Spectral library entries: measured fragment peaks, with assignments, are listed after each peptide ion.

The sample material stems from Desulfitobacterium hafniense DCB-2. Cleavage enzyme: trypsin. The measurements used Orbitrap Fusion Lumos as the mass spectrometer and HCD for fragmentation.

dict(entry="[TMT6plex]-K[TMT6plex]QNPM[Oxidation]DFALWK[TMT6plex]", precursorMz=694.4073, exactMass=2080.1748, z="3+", peaks=[(120.082, 0.04, "imm F"), (159.093, 0.06, "imm W"), (169.135, 0.04), (173.151, 0.07), (176.161, 0.04), (178.252, 0.14), (186.155, 0.05), (188.161, 0.08), (230.172, 1.00, "intact tag"), (230.179, 0.06), (248.645, 0.07), (280.223, 0.06), (294.220, 0.04, "b1^2"), (315.262, 0.19), (325.190, 0.06), (343.258, 0.18), (344.253, 0.07), (358.251, 0.10, "b2^2"), (376.280, 0.56, "y1"), (379.772, 0.05), (401.275, 0.18), (408.240, 0.03), (415.272, 0.24, "b3^2"), (444.307, 0.08), (449.803, 0.05), (463.801, 0.04, "b4^2"), (471.318, 0.06), (472.302, 0.27), (489.329, 0.05), (489.364, 0.10), (491.823, 0.03), (492.807, 0.20), (496.284, 0.48, "y6-NH3^2"), (505.320, 0.04), (506.312, 0.04), (506.804, 0.29), (513.311, 0.09), (513.833, 0.04), (535.827, 0.08), (555.330, 0.07), (560.402, 0.32), (562.361, 0.39, "y2"), (562.832, 0.51), (587.435, 0.07, "b1"), (590.869, 0.07), (594.833, 0.06, "b6^2"), (595.335, 0.06, "b6^2 M+1"), (604.865, 0.07), (622.370, 0.04), (622.870, 0.04), (636.368, 0.12), (657.887, 0.03), (667.400, 0.03), (668.896, 0.07), (670.350, 0.08), (671.886, 0.12), (673.072, 0.12, "prec-CH4SO^3"), (673.407, 0.17, "prec-CH4SO^3 M+1"), (675.441, 0.19, "y3"), (689.081, 0.04), (704.388, 0.04), (715.495, 0.04, "b2"), (728.429, 0.04), (728.930, 0.06), (746.476, 0.22), (761.928, 0.21), (797.449, 0.08), (801.541, 0.04, "a3"), (805.978, 0.08), (829.537, 0.14, "b3"), (853.991, 0.04), (854.482, 0.07), (855.473, 0.06), (857.493, 0.05), (858.481, 0.04), (861.496, 0.04), (870.500, 0.10), (874.528, 0.11), (893.553, 0.16, "y5"), (927.043, 0.04), (930.043, 0.04), (930.542, 0.09), (931.043, 0.12), (954.545, 0.04), (962.563, 0.13), (963.062, 0.23), (966.531, 0.03), (967.532, 0.04), (973.597, 0.05), (1008.580, 0.08, "y6"), (1012.601, 0.07), (1053.617, 0.03), (1070.650, 0.30), (1124.655, 0.07, "b6-CH4SO"), (1188.671, 0.08, "y8-CH4SO"), (1189.673, 0.09, "y8-CH4SO M+1"), (1342.761, 0.04, "b8-CH4SO"), (1364.720, 0.04), (1365.726, 0.04), (1765.984, 0.04)])
Confidence: 99%

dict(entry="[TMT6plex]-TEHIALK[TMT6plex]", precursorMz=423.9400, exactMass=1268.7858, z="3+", peaks=[(110.073, 0.46, "imm H"), (157.136, 0.05, "internal IA-CO"), (173.152, 0.03), (175.159, 0.01), (176.162, 0.03), (185.131, 0.02, "internal IA"), (188.162, 0.02), (218.153, 0.01), (221.106, 0.02), (223.158, 0.02), (230.173, 0.25, "intact tag"), (248.184, 0.01), (249.102, 0.01, "internal EH-H2O"), (267.113, 0.01, "internal EH"), (276.165, 0.04), (277.173, 0.02), (285.170, 0.17), (287.196, 0.03), (290.162, 0.02, "b3-H2O^2"), (299.168, 0.34, "b3^2"), (303.227, 0.04, "a1"), (313.212, 0.02), (331.223, 0.16, "b1"), (331.259, 0.01), (341.713, 0.03), (348.250, 0.02), (355.711, 0.02, "b4^2"), (359.255, 0.01, "y1-NH3"), (376.282, 0.41, "y1"), (388.245, 0.01), (391.230, 0.01, "b5^2"), (416.241, 0.03), (432.272, 0.20, "a2"), (442.257, 0.04, "b2-H2O"), (459.265, 0.02), (460.267, 1.00, "b2"), (489.367, 0.29, "y2"), (553.338, 0.01), (560.405, 0.42, "y3"), (569.333, 0.22, "a3"), (579.318, 0.01, "b3-H2O"), (597.328, 0.42, "b3"), (673.491, 0.04, "y4")])
Confidence: 99%

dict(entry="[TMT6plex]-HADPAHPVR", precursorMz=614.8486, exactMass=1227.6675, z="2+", peaks=[(100.077, 0.07), (100.113, 0.08), (100.413, 0.07), (100.415, 0.06), (100.418, 0.06), (105.667, 0.06), (105.794, 0.06), (106.233, 0.06), (106.248, 0.07), (106.251, 0.06), (106.283, 0.06), (106.290, 0.06), (110.072, 0.17, "imm H"), (112.574, 0.06), (112.591, 0.06), (112.625, 0.07), (112.637, 0.06), (113.634, 0.06), (114.092, 0.07), (114.285, 0.07), (116.072, 0.16), (119.497, 0.07), (134.754, 0.07), (139.640, 0.08), (142.088, 0.11), (143.119, 0.08), (146.083, 0.12), (148.932, 0.08), (154.851, 0.08), (166.069, 0.09), (173.130, 0.12), (174.489, 0.08), (175.121, 0.12, "y1"), (178.250, 0.18), (178.255, 0.14), (178.604, 0.11), (188.351, 0.08), (225.974, 0.08), (230.173, 0.32, "intact tag"), (261.146, 0.09), (267.597, 0.09), (300.744, 0.11), (355.822, 0.08), (367.233, 0.15, "b1"), (368.815, 0.17), (371.245, 0.10, "y3"), (374.017, 0.11), (444.738, 0.12), (445.767, 0.12), (476.709, 0.20), (492.705, 0.39), (508.304, 0.14, "y4"), (510.717, 0.24), (520.701, 0.18), (534.794, 0.12), (539.755, 0.39), (553.300, 0.41, "b3"), (596.857, 0.11), (663.512, 0.13), (664.063, 0.11), (676.396, 1.00, "y6"), (770.117, 0.10), (903.837, 0.12), (1071.563, 0.14)])
Confidence: 95%

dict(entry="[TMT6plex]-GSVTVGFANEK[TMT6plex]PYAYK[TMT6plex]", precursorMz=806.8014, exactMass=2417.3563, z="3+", peaks=[(120.082, 0.06, "imm F"), (173.151, 0.03), (175.158, 0.02), (176.161, 0.04), (178.254, 0.03), (186.155, 0.05), (188.161, 0.08), (201.125, 0.02, "internal VT"), (229.169, 0.02), (230.173, 1.00, "intact tag"), (233.131, 0.04, "internal PY-CO"), (259.199, 0.04, "a1"), (261.126, 0.04, "internal PY"), (287.195, 0.09, "b1"), (313.247, 0.05), (332.164, 0.06, "internal PYA"), (346.233, 0.11, "a2"), (374.228, 0.23, "b2"), (376.280, 0.24, "y1"), (381.217, 0.02), (445.302, 0.16, "a3"), (473.297, 0.23, "b3"), (487.314, 0.02, "internal EK[TMT6plex]"), (530.319, 0.06), (530.356, 0.02), (539.345, 0.23, "y2"), (546.351, 0.08, "a4"), (556.335, 0.08, "b4-H2O"), (574.346, 0.41, "b4"), (601.357, 0.03, "internal NEK[TMT6plex]"), (610.383, 0.21, "y3"), (614.385, 0.10, "y6^2"), (629.390, 0.03), (645.420, 0.09, "a5"), (655.405, 0.06, "b5-H2O"), (672.397, 0.03, "internal ANEK[TMT6plex]"), (673.415, 0.22, "b5"), (678.908, 0.02, "y7^2"), (689.427, 0.02, "internal K[TMT6plex]PYA"), (712.374, 0.03), (713.374, 0.04), (716.382, 0.02), (730.437, 0.27, "b6"), (735.929, 0.04, "y8^2"), (760.953, 0.13), (771.448, 0.03, "y9^2"), (771.949, 0.03, "y9^2 M+1"), (773.448, 0.11, "y4"), (774.951, 0.19, "b11^2"), (801.130, 0.04, "prec-NH3^3"), (848.493, 0.03), (849.511, 0.10, "a7"), (852.491, 0.02), (870.501, 0.80, "y5"), (873.495, 0.05, "y11^2"), (876.488, 0.07), (877.506, 0.19, "b7"), (891.013, 0.04), (891.515, 0.05), (904.518, 0.02), (905.011, 0.05, "b13^2"), (905.513, 0.06, "b13^2 M+1"), (923.028, 0.02, "y12^2"), (923.531, 0.04, "y12^2 M+1"), (926.532, 0.02), (927.033, 0.03), (940.530, 0.04, "b14^2"), (941.031, 0.06, "b14^2 M+1"), (948.546, 0.14, "b8"), (973.551, 0.04, "y13^2"), (975.556, 0.02), (1008.566, 0.02), (1022.562, 0.02), (1031.570, 0.03), (1034.595, 0.02, "a9"), (1062.589, 0.12, "b9"), (1069.637, 0.04), (1070.636, 0.06), (1073.642, 0.04), (1076.604, 0.04), (1095.116, 0.03), (1122.127, 0.02), (1122.625, 0.05), (1130.636, 0.07), (1131.135, 0.24), (1163.637, 0.05, "a10"), (1191.633, 0.17, "b10"), (1208.658, 0.13), (1227.764, 0.05, "y6"), (1312.722, 0.02), (1313.722, 0.02), (1316.731, 0.02), (1363.771, 0.03), (1366.779, 0.02), (1384.763, 0.02), (1390.767, 0.04), (1391.766, 0.06), (1470.848, 0.02, "y8"), (1588.854, 0.04), (1745.977, 0.02, "y11")])
Confidence: 99%

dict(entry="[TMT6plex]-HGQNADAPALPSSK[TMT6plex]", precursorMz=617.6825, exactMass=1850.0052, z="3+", peaks=[(110.072, 0.01, "imm H"), (116.072, 0.01), (141.104, 0.12, "internal AP-CO"), (157.099, 0.04, "internal PS-CO"), (169.099, 0.21, "internal AP"), (175.158, 0.01), (176.161, 0.02), (178.252, 0.04), (185.094, 0.03, "internal PS"), (186.089, 0.02, "internal GQ"), (221.144, 0.02), (230.172, 0.16, "intact tag"), (240.137, 0.03, "internal APA"), (254.189, 0.01), (262.663, 0.03), (267.100, 0.01), (276.661, 0.05, "b3^2"), (282.184, 0.04, "internal PAL"), (284.127, 0.02, "internal DAP"), (301.117, 0.01, "internal NAD"), (311.172, 0.02), (319.686, 0.04), (324.203, 0.12, "y4^2"), (325.170, 0.03, "b4-NH3^2"), (333.683, 0.18, "b4^2"), (339.238, 0.03, "a1"), (346.691, 0.01), (355.165, 0.01, "internal ADAP"), (355.205, 0.02), (360.197, 0.01, "b5-H2O^2"), (360.689, 0.02, "b5-NH3^2"), (367.233, 0.10, "b1"), (369.202, 0.12, "b5^2"), (376.280, 0.09, "y1"), (380.746, 0.01, "y5^2"), (417.710, 0.02, "b6-H2O^2"), (418.203, 0.08, "b6-NH3^2"), (424.255, 0.04, "b2"), (426.216, 0.01), (426.716, 0.46, "b6^2"), (430.719, 0.03), (439.232, 0.03), (445.302, 0.01, "y2-H2O"), (448.238, 0.01), (453.230, 0.05, "b7-H2O^2"), (453.724, 0.04, "b7-NH3^2"), (462.235, 0.20, "b7^2"), (463.313, 0.18, "y2"), (490.272, 0.01), (502.249, 0.02, "b8-NH3^2"), (510.762, 0.11, "b8^2"), (524.320, 0.03, "a3"), (532.335, 0.03, "y3-H2O"), (546.280, 0.01, "b9^2"), (550.346, 0.33, "y3"), (552.315, 0.09, "b3"), (560.330, 0.03), (569.342, 0.01), (629.388, 0.04, "y4-H2O"), (638.363, 0.01, "a4"), (646.395, 0.02), (647.399, 1.00, "y4"), (666.359, 0.08, "b4"), (709.401, 0.03, "a5"), (737.397, 0.06, "b5"), (754.423, 0.03), (760.484, 0.05, "y5"), (780.439, 0.01), (831.521, 0.03, "y6"), (834.413, 0.01, "b6-H2O"), (835.399, 0.02, "b6-NH3"), (852.424, 0.43, "b6"), (895.466, 0.05, "a7"), (905.451, 0.02, "b7-H2O"), (906.444, 0.02, "b7-NH3"), (923.461, 0.35, "b7"), (928.576, 0.06, "y7"), (1020.515, 0.03, "b8"), (1063.558, 0.05, "a9"), (1091.553, 0.09, "b9"), (1176.641, 0.02, "a10"), (1204.638, 0.02, "b10"), (1205.640, 0.03, "b10 M+1")])
Confidence: 99%